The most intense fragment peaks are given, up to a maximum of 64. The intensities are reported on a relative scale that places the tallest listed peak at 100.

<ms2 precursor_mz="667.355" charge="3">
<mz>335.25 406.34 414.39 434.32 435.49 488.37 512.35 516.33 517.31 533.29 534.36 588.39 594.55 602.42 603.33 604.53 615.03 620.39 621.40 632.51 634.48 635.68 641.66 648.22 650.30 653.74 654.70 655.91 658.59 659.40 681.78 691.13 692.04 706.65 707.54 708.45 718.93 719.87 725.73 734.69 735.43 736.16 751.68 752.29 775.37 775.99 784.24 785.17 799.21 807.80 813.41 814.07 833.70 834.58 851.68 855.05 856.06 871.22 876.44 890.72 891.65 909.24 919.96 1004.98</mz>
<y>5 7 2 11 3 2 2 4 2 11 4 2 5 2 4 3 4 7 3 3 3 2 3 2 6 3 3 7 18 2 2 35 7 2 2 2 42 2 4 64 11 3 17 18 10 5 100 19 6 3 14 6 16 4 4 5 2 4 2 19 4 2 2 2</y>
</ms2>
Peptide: GYNVVSGGTDNHLVLVDLK
Conf.: confident
Competing matches: -
PTMs: none
Formula: C88H142N24O29
Calculated mass: 1999.0375 Da
Measured neutral mass: 1999.043 Da
Annotation:
335.25  b3
434.32  b4
435.49  b4 13C
516.33  b5-NH3
603.33  b6-NH3
620.39  b6
621.40  b6 13C
691.13  y13++
734.69  y14++
784.24  y15++
813.41  b16++
833.70  y16++
890.72  y17++

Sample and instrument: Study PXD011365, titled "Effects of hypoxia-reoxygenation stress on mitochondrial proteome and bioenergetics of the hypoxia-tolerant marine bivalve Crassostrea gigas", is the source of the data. Origin (species): Magallana gigas. Recorded for this sample: material: gill mitochondria; extract: phosphoprotein-enriched mitochondrial proteins. For digestion, trypsin was used. Fragment masses are of low resolution, good to about 0.5 m/z.